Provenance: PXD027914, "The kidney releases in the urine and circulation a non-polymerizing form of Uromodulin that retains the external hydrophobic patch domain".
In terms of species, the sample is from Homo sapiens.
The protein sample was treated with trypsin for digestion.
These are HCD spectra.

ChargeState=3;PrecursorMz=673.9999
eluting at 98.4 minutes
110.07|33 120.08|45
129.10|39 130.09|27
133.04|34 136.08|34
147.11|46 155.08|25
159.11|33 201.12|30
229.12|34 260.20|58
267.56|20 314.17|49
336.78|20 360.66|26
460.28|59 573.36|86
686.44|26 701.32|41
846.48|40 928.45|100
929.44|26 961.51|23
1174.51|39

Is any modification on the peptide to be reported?
Yes. Modification list: carbamidomethylation on C11.

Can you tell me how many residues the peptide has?
Residues: 17.

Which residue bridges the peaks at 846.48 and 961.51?
Difference 115.03, in line with aspartate (D) (residue mass 115.03).

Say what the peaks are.
y1 +K 147.11 | y2 +I 260.20 | y4 +AE 460.28 | y5 +I 573.36 | y6 +I 686.44 | y7 +C[+57.0215] 846.48 | y8 +D 961.51 | b2 +LD 229.12 | b6 701.32 | b8 +LN 928.45 | b10 +MD 1174.51 | y1-H2O 129.10 | y1-NH3 130.09 | a2 201.12 | internal IAE 314.17 | imm. C(cam) 133.04

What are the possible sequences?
{"LDNSRDLNMDC[+57.0215]IIAEIK": "99%"}

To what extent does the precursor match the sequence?
The deviation from the calculated m/z of 673.9994 is +0.7 ppm.

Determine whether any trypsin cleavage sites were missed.
Total missed: 1 (after R5).

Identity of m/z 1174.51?
Assignment for m/z 1174.51: b10, i.e. the first 10 residues (LDNSRDLNMD), charge 1+.

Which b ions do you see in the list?
b2, b6, b8 and b10.